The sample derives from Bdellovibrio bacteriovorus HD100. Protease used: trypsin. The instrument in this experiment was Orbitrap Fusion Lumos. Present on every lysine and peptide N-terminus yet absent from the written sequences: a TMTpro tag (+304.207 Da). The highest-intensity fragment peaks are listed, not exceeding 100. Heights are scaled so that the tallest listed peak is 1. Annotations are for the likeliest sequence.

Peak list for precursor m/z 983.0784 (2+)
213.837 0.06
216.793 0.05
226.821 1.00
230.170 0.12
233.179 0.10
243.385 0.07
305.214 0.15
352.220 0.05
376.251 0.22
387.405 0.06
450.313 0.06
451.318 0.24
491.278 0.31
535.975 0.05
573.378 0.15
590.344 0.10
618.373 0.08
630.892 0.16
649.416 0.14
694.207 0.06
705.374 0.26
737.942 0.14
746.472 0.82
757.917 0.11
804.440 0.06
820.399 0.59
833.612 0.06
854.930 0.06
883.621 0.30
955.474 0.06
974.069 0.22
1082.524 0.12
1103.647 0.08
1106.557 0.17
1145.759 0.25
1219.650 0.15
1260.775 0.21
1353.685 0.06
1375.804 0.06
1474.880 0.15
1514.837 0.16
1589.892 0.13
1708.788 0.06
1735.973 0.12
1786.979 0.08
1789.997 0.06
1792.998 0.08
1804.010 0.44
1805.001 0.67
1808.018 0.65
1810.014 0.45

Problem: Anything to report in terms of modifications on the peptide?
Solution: None to report.

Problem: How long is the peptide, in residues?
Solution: Number of residues: 9.

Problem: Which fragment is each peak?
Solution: [(451.318, "y1"), (883.621, "y2"), (1145.759, "y4"), (573.378, "y4++"), (1260.775, "y5"), (630.892, "y5++"), (1375.804, "y6"), (1474.880, "y7"), (737.942, "y7++"), (1589.892, "y8"), (376.251, "b1"), (491.278, "b2"), (590.344, "b3"), (705.374, "b4"), (820.399, "b5"), (1082.524, "b7"), (1514.837, "b8"), (757.917, "b8++"), (974.069, "p-H2O++"), (305.214, "whole tag")]

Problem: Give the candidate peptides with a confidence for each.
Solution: ADVDDYVKK
Posterior probability: 99%

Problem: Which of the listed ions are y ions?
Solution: y1, y2, y4, y5, y6, y7 and y8.

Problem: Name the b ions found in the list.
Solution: b1, b2, b3, b4, b5, b7 and b8.